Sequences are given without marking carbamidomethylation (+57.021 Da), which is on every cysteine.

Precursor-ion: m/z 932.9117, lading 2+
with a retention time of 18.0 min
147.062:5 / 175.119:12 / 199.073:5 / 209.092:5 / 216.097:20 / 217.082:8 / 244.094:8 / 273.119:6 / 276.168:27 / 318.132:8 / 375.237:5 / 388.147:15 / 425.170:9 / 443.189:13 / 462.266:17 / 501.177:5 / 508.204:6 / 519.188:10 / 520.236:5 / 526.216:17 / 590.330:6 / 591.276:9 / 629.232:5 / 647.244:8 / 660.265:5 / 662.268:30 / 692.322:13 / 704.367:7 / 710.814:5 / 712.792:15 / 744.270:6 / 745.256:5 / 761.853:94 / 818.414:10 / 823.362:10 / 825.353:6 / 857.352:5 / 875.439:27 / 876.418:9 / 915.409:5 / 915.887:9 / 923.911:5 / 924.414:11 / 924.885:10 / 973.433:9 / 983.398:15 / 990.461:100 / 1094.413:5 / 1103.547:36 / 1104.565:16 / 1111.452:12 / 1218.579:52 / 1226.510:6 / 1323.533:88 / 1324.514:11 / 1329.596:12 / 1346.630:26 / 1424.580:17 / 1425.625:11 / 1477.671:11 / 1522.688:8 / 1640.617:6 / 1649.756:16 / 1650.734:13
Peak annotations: 175.119 y1 +R, 276.168 y2 +T, 375.237 y3 +V, 462.266 y4 +S, 590.330 y5 +Q, 704.367 y6 +N, 818.414 y7 +N, 875.439 y8 +G, 990.461 y9 +N[+0.9840], 1103.547 y10 +L, 1218.579 y11 +D, 1346.630 y12 +Q, 1477.671 y13 +M, 825.353 y15++ +GD, 216.097 b2 +SQ, 273.119 b3 +G, 388.147 b4 +D, 519.188 b5 +M, 647.244 b6 +Q, 973.433 y9-NH3, 1329.596 y12-NH3, 199.073 b2-NH3, 501.177 b5-H2O, 629.232 b6-H2O, 744.270 b7-H2O, 745.256 b7-NH3, 857.352 b8-H2O, 923.911 precursor-H2O++, 244.094 internal QD
Sequences that fit: {"SQGDMQDLN[+0.9840]GNNQSVTR": "very likely"}
Modifications: deamidation on N9 | Molecular formula: C71H117N25O32S | Theoretical neutral mass: 1863.8017 Da | Backbone bonds with an ion: 15 of 16 | Precursor neutral mass: 1863.809 Da | Stretches of unproven order: S1-Q2

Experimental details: The biological material was derived from Mus musculus. Nuclear/cytoplasmic protein kit extraction, sonication, acetone precipitation, trypsin digestion, DTT/IAA; nanoLC (EASY-nLC 1200, 25 cm C18, 90 min gradient) on Orbitrap Exploris 480 with FAIMS (-45/-65 V), DDA top-25 HCD. Recorded for this sample: material: primary myoblasts; genotype: floxed control (Tnf flox); time: 2 days differentiation; extract: nuclear protein fraction. Proteolysis was carried out with trypsin. The instrument in this experiment was Orbitrap Exploris 480; ions were fragmented by HCD.